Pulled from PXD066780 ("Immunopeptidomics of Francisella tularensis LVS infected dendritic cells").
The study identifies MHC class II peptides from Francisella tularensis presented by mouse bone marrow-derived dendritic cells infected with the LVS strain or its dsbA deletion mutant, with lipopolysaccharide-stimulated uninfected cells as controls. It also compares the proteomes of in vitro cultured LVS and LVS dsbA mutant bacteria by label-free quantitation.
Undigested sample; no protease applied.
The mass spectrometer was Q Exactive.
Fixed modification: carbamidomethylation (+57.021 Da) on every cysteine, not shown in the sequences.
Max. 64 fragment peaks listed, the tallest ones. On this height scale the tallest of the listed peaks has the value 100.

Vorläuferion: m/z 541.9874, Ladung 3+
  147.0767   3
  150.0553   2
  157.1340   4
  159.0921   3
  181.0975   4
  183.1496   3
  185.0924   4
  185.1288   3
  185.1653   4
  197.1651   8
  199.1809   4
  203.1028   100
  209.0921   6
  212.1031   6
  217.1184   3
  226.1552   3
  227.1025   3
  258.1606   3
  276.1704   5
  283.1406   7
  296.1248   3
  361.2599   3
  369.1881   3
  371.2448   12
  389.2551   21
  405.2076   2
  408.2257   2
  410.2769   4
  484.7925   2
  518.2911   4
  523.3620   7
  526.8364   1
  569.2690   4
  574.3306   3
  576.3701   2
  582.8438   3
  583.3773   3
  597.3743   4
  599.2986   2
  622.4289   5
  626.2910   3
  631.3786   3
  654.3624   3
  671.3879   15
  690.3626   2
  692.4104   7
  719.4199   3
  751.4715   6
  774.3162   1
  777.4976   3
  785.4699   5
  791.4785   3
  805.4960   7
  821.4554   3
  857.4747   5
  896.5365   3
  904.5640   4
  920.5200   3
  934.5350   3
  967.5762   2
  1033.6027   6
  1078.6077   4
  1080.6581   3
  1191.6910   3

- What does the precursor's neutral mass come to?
  With 1.00728 as the proton mass, (m/z − 1.00728) × 3 = 1622.940 Da.

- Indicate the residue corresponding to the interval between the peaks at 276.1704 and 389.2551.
  Spacing 113.0847 -> leucine or isoleucine (L/I), residue mass 113.0841.

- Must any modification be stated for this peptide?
  None.

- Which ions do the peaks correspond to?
  157.1340 = int(AL-CO), 185.0924 = y2-H2O, 185.1288 = int(AL), 203.1028 = y2, 209.0921 = int(EP-H2O), 212.1031 = int(PN), 226.1552 = int(PK), 227.1025 = int(EP), 258.1606 = b2-H2O, 276.1704 = b2, 283.1406 = int(PNA), 361.2599 = a3, 371.2448 = b3-H2O, 389.2551 = b3, 410.2769 = int(PKAL), 523.3620 = int(PKALI), 597.3743 = b11²⁺, 622.4289 = int(PKALIV), 654.3624 = b6-NH3, 671.3879 = b6, 896.5365 = b8, 967.5762 = b9, 1080.6581 = b10

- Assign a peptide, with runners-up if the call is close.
  KFLPNAPKALIVEPS
Estimated confidence: almost certain, 99%